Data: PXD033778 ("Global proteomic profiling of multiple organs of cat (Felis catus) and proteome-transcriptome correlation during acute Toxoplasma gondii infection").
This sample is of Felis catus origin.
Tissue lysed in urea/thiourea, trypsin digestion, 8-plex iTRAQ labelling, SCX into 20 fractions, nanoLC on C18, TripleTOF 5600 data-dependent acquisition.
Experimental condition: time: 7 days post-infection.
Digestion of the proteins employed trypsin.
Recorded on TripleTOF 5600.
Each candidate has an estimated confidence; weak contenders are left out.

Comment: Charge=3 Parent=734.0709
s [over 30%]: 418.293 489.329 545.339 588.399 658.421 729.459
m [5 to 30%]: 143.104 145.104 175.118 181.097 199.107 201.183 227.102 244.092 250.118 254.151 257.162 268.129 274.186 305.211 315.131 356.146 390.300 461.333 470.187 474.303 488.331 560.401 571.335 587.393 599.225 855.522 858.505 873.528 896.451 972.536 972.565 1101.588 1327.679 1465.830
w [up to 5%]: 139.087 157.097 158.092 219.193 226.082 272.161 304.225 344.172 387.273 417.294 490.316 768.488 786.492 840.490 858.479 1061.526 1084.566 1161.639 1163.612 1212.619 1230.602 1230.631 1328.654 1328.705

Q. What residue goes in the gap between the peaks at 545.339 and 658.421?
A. The gap equals 113.082 and corresponds to leucine or isoleucine (L/I), which has a residue mass of 113.084.

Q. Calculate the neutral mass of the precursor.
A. From (m/z − 1.00728) × 3 we get 2199.191 Da.

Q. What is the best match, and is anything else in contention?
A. (itraq8)-IAVPTSPEENEAIASIVR
Confidence: 99%
Other candidates: n/a

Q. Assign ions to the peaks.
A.
y1 +R: 175.118
y2 +V: 274.186
y3 +I: 387.273
y4 +S: 474.303
y5 +A: 545.339
y6 +I: 658.421
y7 +A: 729.459
y8 +E: 858.505
y9 +N: 972.536
y10 +E: 1101.588
y11 +E: 1230.631
y12 +P: 1327.679
b1 +(itraq8)-I: 418.293
b2 +A: 489.329
b3 +V: 588.399
b5 +PT: 786.492
b6 +S: 873.528
y1-NH3: 158.092
y2-NH3: 257.162
y8-H2O: 840.490
y10-NH3: 1084.566
y11-H2O: 1212.619
b5-H2O: 768.488
b6-H2O: 855.522
a1: 390.300
a2: 461.333
a3: 560.401
internal PT-H2O: 181.097
internal PT: 199.107
internal EN-H2O: 226.082
internal PE: 227.102
internal EN: 244.092
internal IAS-H2O: 254.151
internal IAS: 272.161
internal NEA: 315.131
internal PEE: 356.146
internal PEEN: 470.187
internal PEENE: 599.225
tag ion: 305.211

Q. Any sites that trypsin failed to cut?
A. The peptide contains none.

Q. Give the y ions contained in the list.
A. y1, y2, y3, y4, y5, y6, y7, y8, y9, y10, y11 and y12.

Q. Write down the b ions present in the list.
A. b1, b2, b3, b5 and b6.